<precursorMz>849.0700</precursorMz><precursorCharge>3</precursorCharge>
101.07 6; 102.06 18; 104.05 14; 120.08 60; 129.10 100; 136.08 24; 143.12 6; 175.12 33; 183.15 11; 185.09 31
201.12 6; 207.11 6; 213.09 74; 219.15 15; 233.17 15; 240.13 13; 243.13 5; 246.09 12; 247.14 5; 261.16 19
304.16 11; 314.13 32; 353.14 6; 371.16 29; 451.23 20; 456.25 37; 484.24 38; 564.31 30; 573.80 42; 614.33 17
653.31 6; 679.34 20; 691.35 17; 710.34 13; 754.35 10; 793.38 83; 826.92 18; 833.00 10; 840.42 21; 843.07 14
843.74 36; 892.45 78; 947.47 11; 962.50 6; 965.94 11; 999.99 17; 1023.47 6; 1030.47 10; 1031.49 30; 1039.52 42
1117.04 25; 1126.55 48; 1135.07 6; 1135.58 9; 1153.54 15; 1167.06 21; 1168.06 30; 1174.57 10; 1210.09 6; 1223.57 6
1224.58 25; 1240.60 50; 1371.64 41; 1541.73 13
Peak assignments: 175.12 -> y1 +R, 304.16 -> y2 +E, 451.23 -> y3 +F, 564.31 -> y4 +I, 679.34 -> y5 +D, 793.38 -> y6 +N, 892.45 -> y7 +V, 1039.52 -> y8 +F, 1126.55 -> y9 +S, 1240.60 -> y10 +N, 1371.64 -> y11 +M, 1541.73 -> y13 +GI, 1031.49 -> y18^2+, 1167.06 -> y21^2+ +TGI, 1224.58 -> y22^2+ +D, 213.09 -> b2 +PD, 314.13 -> b3 +T, 371.16 -> b4 +G, 484.24 -> b5 +I, 1174.57 -> b12, 653.31 -> b13^2+ +M, 710.34 -> b14^2+ +N, 1223.57 -> y10-NH3, 1135.07 -> y21-CH4SO^2+, 353.14 -> b4-H2O, 185.09 -> a2, 456.25 -> a5, 843.07 -> prec-H2O^3+, 201.12 -> int. IS, 219.15 -> int. FV-CO, 233.17 -> int. IF-CO, 246.09 -> int. MN, 247.14 -> int. FV, 261.16 -> int. IF, 102.06 -> E immonium, 104.05 -> M immonium, 120.08 -> F immonium, 1135.58 -> y21-CH4SO^2+ iso1
Candidate: PDTGISSKAM(ox)GIMNSFVNDIFER (confidence 0.99)
Chemical formula: C109H173N29O37S2
Theoretical neutral mass: 2544.1989 Da
Precursor mass error: -4.2 ppm

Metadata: The sample was obtained from Homo sapiens. Recorded for this sample: strain: K562; material: nuclear fraction; extract: total protein; method: nanoLC-MS/MS Q Exactive Plus, data-dependent; fraction: unfractionated. The technique used to fragment the peptides was HCD.